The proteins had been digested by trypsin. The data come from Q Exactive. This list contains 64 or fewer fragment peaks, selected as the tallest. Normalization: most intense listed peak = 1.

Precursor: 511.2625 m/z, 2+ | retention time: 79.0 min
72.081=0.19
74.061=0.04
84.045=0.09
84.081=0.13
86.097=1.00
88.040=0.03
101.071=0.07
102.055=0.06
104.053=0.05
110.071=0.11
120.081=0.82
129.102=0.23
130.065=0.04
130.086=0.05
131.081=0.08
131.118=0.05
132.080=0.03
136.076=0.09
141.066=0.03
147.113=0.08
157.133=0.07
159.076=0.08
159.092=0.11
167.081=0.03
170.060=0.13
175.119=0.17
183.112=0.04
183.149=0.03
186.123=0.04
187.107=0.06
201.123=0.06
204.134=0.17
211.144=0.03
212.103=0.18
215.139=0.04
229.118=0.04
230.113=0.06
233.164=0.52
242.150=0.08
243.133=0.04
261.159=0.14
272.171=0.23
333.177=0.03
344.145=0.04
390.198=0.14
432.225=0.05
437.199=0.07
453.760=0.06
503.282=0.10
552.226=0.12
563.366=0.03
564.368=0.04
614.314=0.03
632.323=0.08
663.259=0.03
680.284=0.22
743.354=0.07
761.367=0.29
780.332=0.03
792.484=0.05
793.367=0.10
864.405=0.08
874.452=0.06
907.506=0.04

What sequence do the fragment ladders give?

Converting the precursor at m/z 511.2625 (2+) to neutral mass gives 1020.510 Da.

y series, read from the C-terminus, starting from water plus a proton (19.018):
y1 147.113: +128.095 = K
y2 204.134: +57.021 = G
y3 333.177: +129.043 = E
y5 503.282: +170.105 = a gap that may be A + V, or G + L/I (this step gives no order)
y7 761.367: +258.085 = tentatively E + E
y8 874.452: +113.085 = L/I
MH+ - last y ion: 147.07 = F

b fragments, read from the N-terminus, starting with one proton (1.007):
b2 261.159: +260.152 = a gap that may be F + L/I (this step gives no order)
b3 390.198: +129.039 = E
b5 632.323: +242.125 = a gap that may be E + L/I, or K + N (this step gives no order)

From b 390.198, y 503.282 and the neutral mass: 129.05 = E
From b 632.323, y 503.282 and the neutral mass: 113.08 = L/I
From b 632.323, y 333.177 and the neutral mass: 57.02 = G

The spectrum matches FLEELGEGK, whose calculated mass is 1020.513 Da. Caveat: nothing in these steps tells L from I.

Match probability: 99%
Annotation: {"84.05": "imm(E-H2O)", "84.08": "imm(K-NH3)", "86.10": "imm(L/I)", "102.06": "imm(E)", "120.08": "imm(F)", "129.10": "y1-H2O", "130.09": "y1-NH3", "147.11": "y1", "186.12": "y2-H2O", "187.11": "y2-NH3", "204.13": "y2", "215.14": "int(LE-CO)", "233.16": "a2", "243.13": "int(LE)", "261.16": "b2", "333.18": "y3", "390.20": "b3", "503.28": "y5", "614.31": "b5-H2O", "632.32": "b5", "743.35": "y7-H2O", "761.37": "y7", "874.45": "y8"}